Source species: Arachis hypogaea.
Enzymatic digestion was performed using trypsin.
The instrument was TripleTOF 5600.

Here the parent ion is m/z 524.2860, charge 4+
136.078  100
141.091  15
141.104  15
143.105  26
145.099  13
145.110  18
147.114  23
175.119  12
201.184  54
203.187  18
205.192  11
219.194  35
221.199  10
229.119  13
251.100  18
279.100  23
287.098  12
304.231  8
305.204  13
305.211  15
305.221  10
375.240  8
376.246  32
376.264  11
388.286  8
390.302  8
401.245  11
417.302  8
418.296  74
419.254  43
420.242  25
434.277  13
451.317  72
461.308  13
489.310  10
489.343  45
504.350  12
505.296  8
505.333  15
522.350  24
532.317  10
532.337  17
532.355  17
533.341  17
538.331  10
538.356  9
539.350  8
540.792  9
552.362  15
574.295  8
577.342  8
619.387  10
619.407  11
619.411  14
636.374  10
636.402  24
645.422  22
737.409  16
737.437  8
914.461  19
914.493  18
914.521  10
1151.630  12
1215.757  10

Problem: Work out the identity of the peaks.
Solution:
m/z 451.317: y1
m/z 522.350: y2
m/z 619.407: y3
m/z 418.296: b1
m/z 636.402: b3
m/z 914.493: b5
m/z 505.333: y2-NH3
m/z 390.302: a1
m/z 136.078: immonium Y
m/z 305.211: intact tag

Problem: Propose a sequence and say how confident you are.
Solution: (+304.21)-LAFYDYIGNNPAK(+304.21), high

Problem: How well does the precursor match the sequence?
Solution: The deviation from the calculated m/z of 524.2925 is -12.3 ppm.

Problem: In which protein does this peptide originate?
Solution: NADH-plastoquinone oxidoreductase subunit 2 (Ahy_A02g008637, A0A445EF39), residues 309 to 321 (shared; other genes: 5).

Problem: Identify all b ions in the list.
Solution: b1, b3 and b5.